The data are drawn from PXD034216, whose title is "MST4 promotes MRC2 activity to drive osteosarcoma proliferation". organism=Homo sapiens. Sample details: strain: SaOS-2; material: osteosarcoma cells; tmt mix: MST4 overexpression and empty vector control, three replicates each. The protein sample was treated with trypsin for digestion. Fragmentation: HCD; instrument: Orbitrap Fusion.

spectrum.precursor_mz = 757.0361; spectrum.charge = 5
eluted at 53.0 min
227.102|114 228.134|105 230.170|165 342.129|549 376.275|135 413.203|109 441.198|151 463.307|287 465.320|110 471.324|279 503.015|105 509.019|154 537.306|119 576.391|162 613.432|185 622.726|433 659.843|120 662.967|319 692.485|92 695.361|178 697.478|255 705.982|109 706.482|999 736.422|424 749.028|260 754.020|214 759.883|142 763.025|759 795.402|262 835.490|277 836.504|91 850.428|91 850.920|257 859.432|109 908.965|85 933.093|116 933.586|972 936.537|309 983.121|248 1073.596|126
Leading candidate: [TMT6plex]-K[TMT6plex]K[TMT6plex]PALVSIPEDVVQAEAGGMHTVC[Carbamidomethyl]LSK[TMT6plex] 0.99
PTMs: a TMT 6/10/11-plex tag on the N-terminus, a TMT 6/10/11-plex tag on K1, a TMT 6/10/11-plex tag on K2, carbamidomethylation on C24 and a TMT 6/10/11-plex tag on K27
Chemical formula: C156[13C]16H290N38[15N]4O47S2
Theoretical neutral mass: 3780.1453 Da
Precursor mass error: -0.3 ppm
Intensity explained: 90%
Bonds covered: 18 of 26
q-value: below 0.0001
Precursor neutral mass: 3780.144 Da
Residues whose order the peaks leave open: K1-L5, P9-D11, G18-M20
Interpreted peaks: 227.102 [int(PE)], 228.134 [int(VQ)], 230.170 [intact tag], 342.129 [int(PED)], 376.275 [y_1], 441.198 [int(PEDV)], 463.307 [y_2], 471.324 [b_7(3+)], 509.019 [b_8(3+)], 537.306 [y_7(2+)], 576.391 [y_3], 613.432 [b_5(2+)], 622.726 [b_11(3+)], 659.843 [y_10(2+)], 662.967 [b_6(2+)], 695.361 [y_11(2+)], 697.478 [b_7-H2O(2+)], 706.482 [b_7(2+)], 736.422 [y_4], 754.020 [b_8-H2O(2+)], 759.883 [y_12(2+)], 763.025 [b_8(2+)], 795.402 [y_13(2+)], 835.490 [y_5], 850.428 [y_14-H2O(2+)], 850.920 [y_14-NH3(2+)], 859.432 [y_14(2+)], 908.965 [y_15(2+)], 933.586 [b_11(2+)], 936.537 [y_6], 983.121 [b_12(2+)], 1073.596 [y_7]